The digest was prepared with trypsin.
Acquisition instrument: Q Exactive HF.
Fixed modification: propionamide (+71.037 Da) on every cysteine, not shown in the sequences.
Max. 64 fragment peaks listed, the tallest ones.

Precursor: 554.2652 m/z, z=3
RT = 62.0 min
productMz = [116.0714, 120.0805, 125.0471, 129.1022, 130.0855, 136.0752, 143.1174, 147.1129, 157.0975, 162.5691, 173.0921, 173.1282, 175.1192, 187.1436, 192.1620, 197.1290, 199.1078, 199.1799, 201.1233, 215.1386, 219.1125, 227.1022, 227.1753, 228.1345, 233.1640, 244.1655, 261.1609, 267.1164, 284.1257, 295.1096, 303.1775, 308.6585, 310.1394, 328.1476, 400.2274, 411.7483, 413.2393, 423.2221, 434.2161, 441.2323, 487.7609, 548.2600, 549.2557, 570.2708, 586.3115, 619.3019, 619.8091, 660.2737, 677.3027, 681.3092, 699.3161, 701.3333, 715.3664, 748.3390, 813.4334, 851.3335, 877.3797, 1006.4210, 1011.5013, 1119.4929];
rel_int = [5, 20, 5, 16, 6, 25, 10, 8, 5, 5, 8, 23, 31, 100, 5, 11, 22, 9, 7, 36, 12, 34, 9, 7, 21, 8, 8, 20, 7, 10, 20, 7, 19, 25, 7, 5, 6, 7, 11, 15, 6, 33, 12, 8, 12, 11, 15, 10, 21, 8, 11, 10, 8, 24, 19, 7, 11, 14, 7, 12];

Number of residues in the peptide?
It contains 14 residues.

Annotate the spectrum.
{"a2": 187.1436, "b2": 215.1386, "internal-PE": 227.1022, "y4": 548.2600, "y1": 175.1192, "internal-PET": 328.1476, "y6": 748.3390, "internal-PE-CO": 199.1078, "y5": 677.3027, "y2": 303.1775, "internal-PET-H2O": 310.1394, "b4": 441.2323, "y8": 1006.4210, "y9": 1119.4929, "internal-PETIEE": 699.3161, "y7": 877.3797, "b2-H2O": 197.1290, "y3": 434.2161, "y5-NH3": 660.2737, "b4-H2O": 423.2221, "a4": 413.2393}

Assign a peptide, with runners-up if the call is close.
  TLPETIEEAENMQR, 99%